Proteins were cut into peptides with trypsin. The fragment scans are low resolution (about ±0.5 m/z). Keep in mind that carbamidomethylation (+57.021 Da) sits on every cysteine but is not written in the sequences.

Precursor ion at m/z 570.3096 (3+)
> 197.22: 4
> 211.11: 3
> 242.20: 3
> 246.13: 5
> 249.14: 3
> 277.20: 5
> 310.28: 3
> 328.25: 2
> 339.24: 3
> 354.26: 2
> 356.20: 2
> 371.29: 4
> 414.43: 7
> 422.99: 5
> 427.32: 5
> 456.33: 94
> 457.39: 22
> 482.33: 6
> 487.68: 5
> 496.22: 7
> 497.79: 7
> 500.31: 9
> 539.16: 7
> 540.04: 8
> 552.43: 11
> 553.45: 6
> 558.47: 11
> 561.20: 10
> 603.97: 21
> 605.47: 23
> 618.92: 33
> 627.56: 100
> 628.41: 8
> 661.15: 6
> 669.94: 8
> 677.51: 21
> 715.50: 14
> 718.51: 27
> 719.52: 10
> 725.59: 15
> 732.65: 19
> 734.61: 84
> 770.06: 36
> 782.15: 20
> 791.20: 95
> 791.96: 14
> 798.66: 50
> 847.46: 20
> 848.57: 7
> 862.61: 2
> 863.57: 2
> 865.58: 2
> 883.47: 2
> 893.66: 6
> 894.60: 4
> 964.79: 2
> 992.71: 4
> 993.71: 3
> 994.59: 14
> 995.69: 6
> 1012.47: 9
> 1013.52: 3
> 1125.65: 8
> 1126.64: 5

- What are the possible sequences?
  1) KIEESKFEFDPLVK (99%)

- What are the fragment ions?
  246.13 y2, 456.33 y4, 718.51 y6, 847.46 y7, 994.59 y8, 497.79 y8++, 605.47 y10++, 669.94 y11++, 734.61 y12++, 791.20 y13++, 242.20 b2, 371.29 b3, 500.31 b4, 715.50 b6, 862.61 b7, 496.22 b8++, 627.56 b10++, 732.65 b12++, 725.59 y12-H2O++, 354.26 b3-NH3, 482.33 b4-H2O, 782.15 b13++ or y13-H2O++, 457.39 y4 iso1, 719.52 y6 iso1, 848.57 y7 iso1, 995.69 y8 iso1

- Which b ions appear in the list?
  b2, b3, b4, b6, b7, b8, b10 and b12.

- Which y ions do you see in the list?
  y2, y4, y6, y7, y8, y10, y11, y12 and y13.

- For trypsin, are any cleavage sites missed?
  It contains 2, located after K1 and K6.